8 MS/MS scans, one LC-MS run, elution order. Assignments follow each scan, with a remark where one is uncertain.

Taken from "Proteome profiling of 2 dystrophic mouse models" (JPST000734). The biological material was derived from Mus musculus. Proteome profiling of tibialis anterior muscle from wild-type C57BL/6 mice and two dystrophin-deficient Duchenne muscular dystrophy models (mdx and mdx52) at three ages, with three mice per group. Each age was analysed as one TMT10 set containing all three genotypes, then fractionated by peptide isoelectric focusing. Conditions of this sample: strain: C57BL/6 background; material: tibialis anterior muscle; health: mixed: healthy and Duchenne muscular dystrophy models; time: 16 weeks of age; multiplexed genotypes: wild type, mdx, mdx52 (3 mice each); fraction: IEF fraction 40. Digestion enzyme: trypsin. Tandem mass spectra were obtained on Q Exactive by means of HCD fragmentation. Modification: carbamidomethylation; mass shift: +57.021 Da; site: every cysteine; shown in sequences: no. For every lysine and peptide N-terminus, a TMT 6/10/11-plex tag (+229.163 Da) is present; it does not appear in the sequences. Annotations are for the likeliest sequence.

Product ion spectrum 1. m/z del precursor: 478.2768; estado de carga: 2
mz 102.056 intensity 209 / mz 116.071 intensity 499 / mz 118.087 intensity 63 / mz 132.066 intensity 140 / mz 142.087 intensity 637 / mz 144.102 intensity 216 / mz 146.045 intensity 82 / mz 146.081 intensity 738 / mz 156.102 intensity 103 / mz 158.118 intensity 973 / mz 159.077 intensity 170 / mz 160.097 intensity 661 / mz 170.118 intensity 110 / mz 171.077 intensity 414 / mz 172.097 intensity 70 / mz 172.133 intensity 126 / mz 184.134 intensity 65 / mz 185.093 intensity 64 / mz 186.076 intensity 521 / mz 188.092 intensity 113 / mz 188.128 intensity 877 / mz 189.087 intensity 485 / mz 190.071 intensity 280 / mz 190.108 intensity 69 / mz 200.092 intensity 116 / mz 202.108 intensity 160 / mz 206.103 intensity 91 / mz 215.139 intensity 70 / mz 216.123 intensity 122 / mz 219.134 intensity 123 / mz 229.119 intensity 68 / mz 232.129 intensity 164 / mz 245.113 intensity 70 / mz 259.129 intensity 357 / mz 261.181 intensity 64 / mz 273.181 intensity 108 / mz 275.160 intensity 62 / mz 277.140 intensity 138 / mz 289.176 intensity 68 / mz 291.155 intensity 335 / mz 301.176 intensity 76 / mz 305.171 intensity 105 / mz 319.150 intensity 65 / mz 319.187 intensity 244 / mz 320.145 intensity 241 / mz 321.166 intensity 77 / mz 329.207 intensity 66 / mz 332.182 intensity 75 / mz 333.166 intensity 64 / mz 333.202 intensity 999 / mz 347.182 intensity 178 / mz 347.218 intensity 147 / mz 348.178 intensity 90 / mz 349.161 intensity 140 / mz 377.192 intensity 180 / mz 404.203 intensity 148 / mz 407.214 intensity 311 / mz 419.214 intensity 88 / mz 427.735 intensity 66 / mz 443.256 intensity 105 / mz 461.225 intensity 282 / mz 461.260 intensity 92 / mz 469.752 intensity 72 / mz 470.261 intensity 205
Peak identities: no assignments
Likeliest peptide: unknown
Neutral mass: 954.539 Da

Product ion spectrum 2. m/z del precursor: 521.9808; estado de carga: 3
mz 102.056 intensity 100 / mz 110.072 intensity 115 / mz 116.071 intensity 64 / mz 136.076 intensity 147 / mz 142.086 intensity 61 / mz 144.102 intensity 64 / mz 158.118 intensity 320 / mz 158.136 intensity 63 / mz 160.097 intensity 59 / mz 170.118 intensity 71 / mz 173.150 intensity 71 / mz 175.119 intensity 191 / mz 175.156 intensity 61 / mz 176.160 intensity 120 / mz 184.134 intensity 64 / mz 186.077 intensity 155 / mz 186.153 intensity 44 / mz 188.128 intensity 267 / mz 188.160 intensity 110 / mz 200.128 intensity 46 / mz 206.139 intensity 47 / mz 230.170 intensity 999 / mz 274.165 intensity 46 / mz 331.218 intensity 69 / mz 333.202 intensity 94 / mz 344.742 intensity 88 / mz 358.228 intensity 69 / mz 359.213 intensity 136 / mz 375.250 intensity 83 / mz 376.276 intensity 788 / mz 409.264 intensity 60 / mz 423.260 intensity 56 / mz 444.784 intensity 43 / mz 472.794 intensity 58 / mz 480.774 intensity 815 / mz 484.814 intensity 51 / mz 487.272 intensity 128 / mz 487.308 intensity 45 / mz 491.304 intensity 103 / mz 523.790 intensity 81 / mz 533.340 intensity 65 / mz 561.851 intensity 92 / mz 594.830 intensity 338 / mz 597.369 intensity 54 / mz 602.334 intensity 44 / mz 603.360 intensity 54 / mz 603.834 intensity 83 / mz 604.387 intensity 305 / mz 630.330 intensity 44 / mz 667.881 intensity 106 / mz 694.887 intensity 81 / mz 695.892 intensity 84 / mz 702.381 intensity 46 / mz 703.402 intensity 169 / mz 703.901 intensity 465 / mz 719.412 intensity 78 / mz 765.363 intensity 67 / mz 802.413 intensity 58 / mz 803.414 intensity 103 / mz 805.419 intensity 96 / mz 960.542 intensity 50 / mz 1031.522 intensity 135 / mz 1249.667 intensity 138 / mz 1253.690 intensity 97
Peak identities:
- 376.276: y1
- 491.304: y2
- 604.387: y3
- 719.412: y4
- 603.360: y6++
- 359.213: b1
- 423.260: b3++
- 960.542: b4
- 480.774: b4++
- 594.830: b6++
- 702.381: y4-NH3
- 331.218: a1
- 602.334: internal KED
- 102.056: E immonium
- 230.170: intact tag
Likeliest peptide: EKEDLDK, 70%; or none of these, 30%
Neutral mass: 1562.921 Da

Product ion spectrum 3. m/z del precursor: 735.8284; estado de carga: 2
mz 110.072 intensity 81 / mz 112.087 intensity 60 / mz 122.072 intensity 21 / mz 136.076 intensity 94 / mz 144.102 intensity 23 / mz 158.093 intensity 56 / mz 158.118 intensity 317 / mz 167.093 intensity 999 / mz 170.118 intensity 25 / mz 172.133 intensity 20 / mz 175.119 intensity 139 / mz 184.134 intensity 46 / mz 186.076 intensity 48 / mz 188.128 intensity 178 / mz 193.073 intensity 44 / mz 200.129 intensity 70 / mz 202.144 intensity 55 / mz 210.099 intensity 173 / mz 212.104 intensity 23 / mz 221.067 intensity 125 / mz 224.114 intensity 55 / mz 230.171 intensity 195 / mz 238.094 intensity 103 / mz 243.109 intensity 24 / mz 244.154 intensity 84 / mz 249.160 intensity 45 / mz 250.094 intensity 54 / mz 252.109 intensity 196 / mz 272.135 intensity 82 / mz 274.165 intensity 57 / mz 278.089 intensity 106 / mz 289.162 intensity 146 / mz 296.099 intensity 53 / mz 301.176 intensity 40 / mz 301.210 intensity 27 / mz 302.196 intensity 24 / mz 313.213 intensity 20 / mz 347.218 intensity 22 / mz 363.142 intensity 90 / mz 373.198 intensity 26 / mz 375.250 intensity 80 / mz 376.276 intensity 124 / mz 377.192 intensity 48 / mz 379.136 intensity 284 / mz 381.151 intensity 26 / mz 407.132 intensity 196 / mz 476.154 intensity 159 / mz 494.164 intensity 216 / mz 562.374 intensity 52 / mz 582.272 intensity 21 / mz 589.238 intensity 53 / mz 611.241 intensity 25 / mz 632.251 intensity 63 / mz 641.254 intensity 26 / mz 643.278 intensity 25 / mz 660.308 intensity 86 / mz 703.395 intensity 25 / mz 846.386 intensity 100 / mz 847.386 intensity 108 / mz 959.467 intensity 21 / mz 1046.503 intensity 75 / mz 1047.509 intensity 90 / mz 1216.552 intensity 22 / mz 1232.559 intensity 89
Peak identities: no assignments
Likeliest peptide: not identified
Neutral mass: 1469.642 Da

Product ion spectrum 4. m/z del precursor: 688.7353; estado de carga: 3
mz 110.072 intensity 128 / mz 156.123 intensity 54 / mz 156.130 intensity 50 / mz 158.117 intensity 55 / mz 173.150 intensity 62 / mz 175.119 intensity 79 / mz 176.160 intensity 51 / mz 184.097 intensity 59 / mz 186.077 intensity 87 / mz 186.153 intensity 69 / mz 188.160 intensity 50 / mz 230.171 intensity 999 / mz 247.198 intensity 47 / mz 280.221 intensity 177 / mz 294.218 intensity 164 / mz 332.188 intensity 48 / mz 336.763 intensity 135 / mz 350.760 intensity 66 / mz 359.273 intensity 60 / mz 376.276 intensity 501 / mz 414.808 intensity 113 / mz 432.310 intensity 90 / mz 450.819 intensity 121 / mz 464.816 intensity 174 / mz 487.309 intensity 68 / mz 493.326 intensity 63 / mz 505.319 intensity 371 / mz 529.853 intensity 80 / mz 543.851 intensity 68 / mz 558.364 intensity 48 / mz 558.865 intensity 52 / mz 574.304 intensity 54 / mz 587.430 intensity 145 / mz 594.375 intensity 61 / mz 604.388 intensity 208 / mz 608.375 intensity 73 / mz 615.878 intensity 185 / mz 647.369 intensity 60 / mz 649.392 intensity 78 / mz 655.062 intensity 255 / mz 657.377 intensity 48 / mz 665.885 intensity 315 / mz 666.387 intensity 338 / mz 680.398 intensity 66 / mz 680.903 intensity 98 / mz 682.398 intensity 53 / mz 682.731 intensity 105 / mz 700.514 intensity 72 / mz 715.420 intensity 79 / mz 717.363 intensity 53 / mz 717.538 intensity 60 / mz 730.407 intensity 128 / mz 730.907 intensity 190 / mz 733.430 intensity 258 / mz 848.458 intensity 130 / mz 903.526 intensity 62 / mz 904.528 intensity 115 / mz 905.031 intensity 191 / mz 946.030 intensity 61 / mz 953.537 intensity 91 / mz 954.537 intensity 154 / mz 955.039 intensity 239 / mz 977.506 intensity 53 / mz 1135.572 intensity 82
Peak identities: no assignments
Likeliest peptide: unknown
Neutral mass: 2063.184 Da

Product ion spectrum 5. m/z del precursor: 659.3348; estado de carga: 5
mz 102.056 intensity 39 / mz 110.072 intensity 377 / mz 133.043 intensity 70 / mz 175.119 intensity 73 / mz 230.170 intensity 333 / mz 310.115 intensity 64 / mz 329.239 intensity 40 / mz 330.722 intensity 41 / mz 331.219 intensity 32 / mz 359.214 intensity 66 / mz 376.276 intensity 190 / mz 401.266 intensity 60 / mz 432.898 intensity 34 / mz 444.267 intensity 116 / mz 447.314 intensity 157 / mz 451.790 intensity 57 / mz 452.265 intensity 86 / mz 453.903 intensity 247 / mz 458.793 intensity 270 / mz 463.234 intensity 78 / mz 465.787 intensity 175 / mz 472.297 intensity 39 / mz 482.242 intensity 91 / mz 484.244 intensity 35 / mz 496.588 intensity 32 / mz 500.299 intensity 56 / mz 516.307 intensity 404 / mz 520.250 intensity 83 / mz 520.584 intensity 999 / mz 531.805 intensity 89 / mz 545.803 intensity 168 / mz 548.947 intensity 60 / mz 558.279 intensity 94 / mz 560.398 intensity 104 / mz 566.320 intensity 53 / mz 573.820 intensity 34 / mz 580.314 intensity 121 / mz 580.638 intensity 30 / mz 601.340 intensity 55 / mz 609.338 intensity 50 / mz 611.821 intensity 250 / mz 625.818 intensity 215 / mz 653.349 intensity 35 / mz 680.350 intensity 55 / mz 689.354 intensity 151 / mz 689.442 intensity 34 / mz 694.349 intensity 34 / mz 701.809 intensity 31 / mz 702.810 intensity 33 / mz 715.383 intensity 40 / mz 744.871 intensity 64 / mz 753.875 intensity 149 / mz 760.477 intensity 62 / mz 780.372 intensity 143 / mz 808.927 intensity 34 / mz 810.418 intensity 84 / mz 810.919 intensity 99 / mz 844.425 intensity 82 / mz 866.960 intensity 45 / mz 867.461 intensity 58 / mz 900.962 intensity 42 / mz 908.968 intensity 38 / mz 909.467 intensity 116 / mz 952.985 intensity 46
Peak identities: no assignments
Likeliest peptide: unknown
Neutral mass: 3291.638 Da

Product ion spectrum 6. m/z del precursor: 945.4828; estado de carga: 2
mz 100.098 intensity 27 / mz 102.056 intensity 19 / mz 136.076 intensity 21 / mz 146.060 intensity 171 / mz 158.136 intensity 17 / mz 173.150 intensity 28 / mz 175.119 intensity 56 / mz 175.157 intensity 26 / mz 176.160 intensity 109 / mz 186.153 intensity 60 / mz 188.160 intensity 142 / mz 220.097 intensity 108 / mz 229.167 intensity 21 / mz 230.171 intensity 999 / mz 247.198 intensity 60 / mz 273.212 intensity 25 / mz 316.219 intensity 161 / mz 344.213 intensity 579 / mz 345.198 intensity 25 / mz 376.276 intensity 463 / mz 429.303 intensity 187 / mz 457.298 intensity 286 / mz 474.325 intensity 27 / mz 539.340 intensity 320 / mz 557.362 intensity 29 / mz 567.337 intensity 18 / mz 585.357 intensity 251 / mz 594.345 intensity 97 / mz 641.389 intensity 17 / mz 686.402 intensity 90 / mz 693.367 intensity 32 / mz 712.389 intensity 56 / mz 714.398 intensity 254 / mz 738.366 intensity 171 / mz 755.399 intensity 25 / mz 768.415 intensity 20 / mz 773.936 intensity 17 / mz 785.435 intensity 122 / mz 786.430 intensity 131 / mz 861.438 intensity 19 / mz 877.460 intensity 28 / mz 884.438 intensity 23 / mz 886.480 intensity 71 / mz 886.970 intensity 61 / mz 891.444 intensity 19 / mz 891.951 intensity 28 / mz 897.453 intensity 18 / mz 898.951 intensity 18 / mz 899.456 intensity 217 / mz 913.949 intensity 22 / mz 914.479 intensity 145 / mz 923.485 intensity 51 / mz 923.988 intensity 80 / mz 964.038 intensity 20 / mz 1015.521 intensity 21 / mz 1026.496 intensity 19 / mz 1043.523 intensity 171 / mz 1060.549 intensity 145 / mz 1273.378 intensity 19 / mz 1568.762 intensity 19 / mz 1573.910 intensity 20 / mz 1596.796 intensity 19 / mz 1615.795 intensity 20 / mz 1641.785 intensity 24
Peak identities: no assignments
Likeliest peptide: no reliable match
Neutral mass: 1888.951 Da

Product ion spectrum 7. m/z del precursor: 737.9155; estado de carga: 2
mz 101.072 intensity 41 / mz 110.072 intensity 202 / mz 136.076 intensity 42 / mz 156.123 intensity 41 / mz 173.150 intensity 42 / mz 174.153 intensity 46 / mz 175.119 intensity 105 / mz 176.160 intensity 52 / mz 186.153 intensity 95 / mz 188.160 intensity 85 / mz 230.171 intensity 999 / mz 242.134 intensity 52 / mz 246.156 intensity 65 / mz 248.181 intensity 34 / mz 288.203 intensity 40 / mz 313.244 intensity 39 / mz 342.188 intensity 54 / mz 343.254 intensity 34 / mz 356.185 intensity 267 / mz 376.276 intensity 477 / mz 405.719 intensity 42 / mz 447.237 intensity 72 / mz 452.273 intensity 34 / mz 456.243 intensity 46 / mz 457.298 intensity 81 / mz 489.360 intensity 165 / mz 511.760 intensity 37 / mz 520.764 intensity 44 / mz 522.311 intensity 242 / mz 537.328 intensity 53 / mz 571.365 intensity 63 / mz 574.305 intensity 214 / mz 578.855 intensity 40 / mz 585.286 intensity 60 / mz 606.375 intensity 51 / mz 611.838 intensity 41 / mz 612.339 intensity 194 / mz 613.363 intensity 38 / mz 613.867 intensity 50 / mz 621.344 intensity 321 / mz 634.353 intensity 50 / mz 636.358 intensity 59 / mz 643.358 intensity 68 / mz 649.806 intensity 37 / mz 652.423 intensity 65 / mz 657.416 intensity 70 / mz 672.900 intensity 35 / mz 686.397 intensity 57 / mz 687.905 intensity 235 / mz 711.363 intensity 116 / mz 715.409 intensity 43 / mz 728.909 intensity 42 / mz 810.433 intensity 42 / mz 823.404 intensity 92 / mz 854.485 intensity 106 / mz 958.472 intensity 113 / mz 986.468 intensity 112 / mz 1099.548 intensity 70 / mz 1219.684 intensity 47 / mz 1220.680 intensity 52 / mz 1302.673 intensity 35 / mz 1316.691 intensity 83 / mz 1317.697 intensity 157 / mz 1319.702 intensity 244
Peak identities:
- 376.276: y1
- 489.360: y2
- 652.423: y3
- 343.254: b1
- 823.404: b4
- 986.468: b5
- 1099.548: b6
- 958.472: a5
- 728.909: parent-H2O++
- 136.076: Y immonium
- 230.171: intact tag
Likeliest peptide: LM(+15.99)WM(+15.99)YLK, 45%; or none of these, 55%
Neutral mass: 1473.816 Da

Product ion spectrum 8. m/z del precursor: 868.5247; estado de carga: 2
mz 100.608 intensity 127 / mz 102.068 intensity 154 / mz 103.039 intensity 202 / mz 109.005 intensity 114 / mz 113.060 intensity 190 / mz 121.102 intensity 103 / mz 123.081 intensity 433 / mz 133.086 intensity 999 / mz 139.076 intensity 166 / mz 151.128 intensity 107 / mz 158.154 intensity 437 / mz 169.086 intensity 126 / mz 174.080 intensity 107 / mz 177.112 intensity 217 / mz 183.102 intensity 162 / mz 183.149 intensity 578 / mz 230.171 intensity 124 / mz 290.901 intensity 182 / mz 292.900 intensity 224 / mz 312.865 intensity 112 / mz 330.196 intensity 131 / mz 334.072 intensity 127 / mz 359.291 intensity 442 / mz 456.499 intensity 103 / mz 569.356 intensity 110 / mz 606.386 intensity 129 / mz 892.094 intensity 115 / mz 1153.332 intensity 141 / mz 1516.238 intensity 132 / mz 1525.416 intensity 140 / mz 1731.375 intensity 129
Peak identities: no assignments
Likeliest peptide: unassigned
Neutral mass: 1735.035 Da